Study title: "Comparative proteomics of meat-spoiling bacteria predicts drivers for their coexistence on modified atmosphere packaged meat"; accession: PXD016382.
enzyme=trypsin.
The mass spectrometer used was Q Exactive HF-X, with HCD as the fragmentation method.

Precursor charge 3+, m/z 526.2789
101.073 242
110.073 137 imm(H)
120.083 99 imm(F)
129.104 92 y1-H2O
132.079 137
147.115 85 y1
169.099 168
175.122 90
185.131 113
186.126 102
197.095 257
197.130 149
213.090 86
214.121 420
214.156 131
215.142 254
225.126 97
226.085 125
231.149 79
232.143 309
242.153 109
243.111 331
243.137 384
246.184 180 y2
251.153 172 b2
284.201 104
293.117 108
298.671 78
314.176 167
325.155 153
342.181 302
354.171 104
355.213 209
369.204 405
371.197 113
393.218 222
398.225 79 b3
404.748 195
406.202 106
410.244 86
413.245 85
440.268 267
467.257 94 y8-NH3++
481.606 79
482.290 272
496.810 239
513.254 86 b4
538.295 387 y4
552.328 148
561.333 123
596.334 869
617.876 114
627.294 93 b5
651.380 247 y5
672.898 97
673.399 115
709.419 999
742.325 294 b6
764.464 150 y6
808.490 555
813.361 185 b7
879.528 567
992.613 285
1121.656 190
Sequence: HLFDNDALIYEVK, secure, 99%
Elemental formula: C73H109N17O22; Matched intensity: 18%; Bonds covered: 10 of 12; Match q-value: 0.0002; Precursor neutral mass: 1575.815 Da
Another precursor seems to contribute: VNQLELAVINLHGR, 3+, precursor 525.98. Ions: y1 175.122, b2 214.121, y2 232.143, b3 342.181, y3 369.204, y4 482.290, y5 596.334, y6 709.419, y7 808.490, y8 879.528, y9 992.613, y10 1121.656